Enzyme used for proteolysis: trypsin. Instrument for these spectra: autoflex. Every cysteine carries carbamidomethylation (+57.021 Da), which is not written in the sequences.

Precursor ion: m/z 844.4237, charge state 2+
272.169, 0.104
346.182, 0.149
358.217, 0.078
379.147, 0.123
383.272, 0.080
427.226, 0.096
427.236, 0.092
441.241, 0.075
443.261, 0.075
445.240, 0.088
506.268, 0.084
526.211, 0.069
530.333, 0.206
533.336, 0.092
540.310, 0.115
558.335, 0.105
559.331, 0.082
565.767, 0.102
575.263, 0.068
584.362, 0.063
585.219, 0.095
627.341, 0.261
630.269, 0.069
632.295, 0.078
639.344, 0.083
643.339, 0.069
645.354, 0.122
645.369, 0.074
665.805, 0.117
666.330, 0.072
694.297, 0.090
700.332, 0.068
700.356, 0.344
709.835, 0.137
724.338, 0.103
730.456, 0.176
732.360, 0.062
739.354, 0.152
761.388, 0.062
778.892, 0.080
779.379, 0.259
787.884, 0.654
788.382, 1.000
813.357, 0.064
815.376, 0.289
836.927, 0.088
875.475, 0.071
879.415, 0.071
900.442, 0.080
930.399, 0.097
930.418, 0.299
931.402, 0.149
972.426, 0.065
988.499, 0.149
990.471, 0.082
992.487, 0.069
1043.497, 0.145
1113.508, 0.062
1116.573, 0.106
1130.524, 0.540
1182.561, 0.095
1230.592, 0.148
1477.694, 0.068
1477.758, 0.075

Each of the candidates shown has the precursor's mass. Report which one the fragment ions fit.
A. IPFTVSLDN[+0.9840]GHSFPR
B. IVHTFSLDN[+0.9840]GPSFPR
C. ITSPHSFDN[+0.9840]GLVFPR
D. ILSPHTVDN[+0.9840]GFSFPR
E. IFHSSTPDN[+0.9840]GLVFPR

The answer is A.

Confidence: confident, 99%
Annotation:
788.382 → y14²⁺ M+1
787.884 → y14²⁺
1130.524 → y10
700.356 → y6
815.376 → y7
627.341 → b6-H2O
779.379 → y14-NH3²⁺
530.333 → a5
739.354 → y13²⁺
988.499 → b9
1043.497 → y9
645.354 → b6
540.310 → b5-H2O
558.335 → b5
272.169 → y2
565.767 → y10²⁺
930.399 → y8
1182.561 → b11
506.268 → y4
778.892 → y14-H2O²⁺
358.217 → b3
643.339 → y5
700.332 → b13-NH3²⁺
1477.694 → y13
1113.508 → y10-NH3